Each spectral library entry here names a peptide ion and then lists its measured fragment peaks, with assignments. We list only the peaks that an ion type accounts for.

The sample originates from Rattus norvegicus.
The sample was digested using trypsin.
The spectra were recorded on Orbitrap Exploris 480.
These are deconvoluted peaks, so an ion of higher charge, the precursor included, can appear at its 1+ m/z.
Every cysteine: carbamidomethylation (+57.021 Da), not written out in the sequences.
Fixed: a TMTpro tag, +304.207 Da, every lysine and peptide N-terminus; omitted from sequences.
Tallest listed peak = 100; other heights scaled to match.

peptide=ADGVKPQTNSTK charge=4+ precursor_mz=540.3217
198.1231 <3.7> "PQ-CO internal"
216.0971 <1.7> "TN internal"
226.1179 <15.1> "PQ internal"
305.2134 <17.5> "cleaved tag"
309.1545 <2.4> "PQT-H2O internal"
327.1652 <4.9> "PQT internal"
376.2499 <2.8> "b1"
441.2075 <1.4> "PQTN internal"
451.3184 <20.9> "y1"
482.7704 <1.4> "y6-H2O^2"
491.2762 <7.3> "b2"
530.3607 <2.1> "KP internal"
531.3306 <1.0> "b5-H2O^2"
531.7913 <2.4> "y7-NH3^2"
534.3531 <1.0> "y2-H2O"
548.2979 <16.3> "b3"
552.3669 <12.2> "y2"
589.3969 <1.8> "GVK internal"
619.3721 <5.9> "a4"
647.3665 <10.3> "b4"
704.4206 <1.0> "DGVK internal"
736.4147 <1.6> "y4-NH3"
753.4397 <6.2> "y4"
837.4614 <2.7> "y5-NH3"
854.4861 <6.2> "y5"
965.5193 <1.0> "y6-NH3"
1051.6715 <23.8> "a5"
1079.6663 <100.0> "b5"
1304.7761 <5.7> "b7"
1387.8145 <1.2> "b8-H2O"
Confidence: very high, 99%